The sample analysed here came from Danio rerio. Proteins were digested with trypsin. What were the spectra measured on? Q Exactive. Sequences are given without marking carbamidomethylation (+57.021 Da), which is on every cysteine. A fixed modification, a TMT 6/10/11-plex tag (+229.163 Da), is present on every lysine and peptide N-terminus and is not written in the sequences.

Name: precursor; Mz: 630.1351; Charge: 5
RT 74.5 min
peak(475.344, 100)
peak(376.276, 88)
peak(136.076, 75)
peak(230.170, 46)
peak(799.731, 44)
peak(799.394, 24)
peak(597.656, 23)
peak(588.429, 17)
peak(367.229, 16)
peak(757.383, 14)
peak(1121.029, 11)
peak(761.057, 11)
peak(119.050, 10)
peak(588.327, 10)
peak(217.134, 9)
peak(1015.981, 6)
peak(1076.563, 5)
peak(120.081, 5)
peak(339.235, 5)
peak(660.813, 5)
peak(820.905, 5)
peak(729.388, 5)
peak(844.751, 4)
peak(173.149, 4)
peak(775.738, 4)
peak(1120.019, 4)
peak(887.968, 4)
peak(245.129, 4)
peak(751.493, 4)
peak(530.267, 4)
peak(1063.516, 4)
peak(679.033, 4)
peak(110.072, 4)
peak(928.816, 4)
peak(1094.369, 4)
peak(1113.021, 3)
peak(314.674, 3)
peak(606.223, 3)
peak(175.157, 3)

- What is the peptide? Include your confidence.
  1. HFNEYRDELKPFMDDYLVK [firm, 99%]

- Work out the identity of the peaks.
  110.072 [imm. H] | 120.081 [imm. F] | 136.076 [imm. Y] | 217.134 [internal PF-CO] | 230.170 [whole tag] | 245.129 [internal PF] | 314.674 [b(3)^2+] | 339.235 [a(1)] | 367.229 [b(1)] | 376.276 [y(1)] | 475.344 [y(2)] | 530.267 [b(6)-NH3^2+] | 588.429 [y(3)] | 597.656 [b(10)^3+] | 606.223 [internal PFMDD] | 660.813 [b(8)^2+] | 679.033 [b(12)^3+] | 729.388 [a(4)] | 751.493 [y(4)] | 757.383 [b(4)] | 761.057 [b(14)^3+] | 799.394 [b(15)^3+] | 799.731 [b(15)^3+ isotope]

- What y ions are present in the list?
  y1, y2, y3 and y4.